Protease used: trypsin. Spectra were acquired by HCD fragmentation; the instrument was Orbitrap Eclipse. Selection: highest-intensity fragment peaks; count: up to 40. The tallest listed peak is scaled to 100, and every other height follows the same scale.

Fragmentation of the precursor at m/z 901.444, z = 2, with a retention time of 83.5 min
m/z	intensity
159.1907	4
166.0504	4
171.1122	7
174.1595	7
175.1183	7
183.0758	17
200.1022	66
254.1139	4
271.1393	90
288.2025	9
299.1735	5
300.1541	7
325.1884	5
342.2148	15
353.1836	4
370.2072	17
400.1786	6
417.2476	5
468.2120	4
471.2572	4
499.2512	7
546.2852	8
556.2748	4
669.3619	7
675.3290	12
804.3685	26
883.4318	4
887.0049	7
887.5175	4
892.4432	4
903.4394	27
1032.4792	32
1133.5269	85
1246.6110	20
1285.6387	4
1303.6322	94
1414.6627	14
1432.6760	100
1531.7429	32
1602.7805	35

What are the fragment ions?
175.1183: y_1 +R
288.2025: y_2 +L
417.2476: y_3 +E
546.2852: y_4 +E
675.3290: y_5 +E
804.3685: y_6 +E
903.4394: y_7 +V
1032.4792: y_8 +E
1133.5269: y_9 +T
1246.6110: y_10 +L
1303.6322: y_11 +G
1432.6760: y_12 +E
1531.7429: y_13 +V
1602.7805: y_14 +A
200.1022: b_2 +AQ
271.1393: b_3 +A
370.2072: b_4 +V
499.2512: b_5 +E
556.2748: b_6 +G
1414.6627: y_12-H2O
183.0758: b_2-NH3
254.1139: b_3-NH3
353.1836: b_4-NH3
342.2148: a_4
471.2572: a_5
892.4432: prec-H2O²⁺
171.1122: int AV
300.1541: int AVE

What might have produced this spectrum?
{"AQAVEGLTEVEEEELR": 0.99}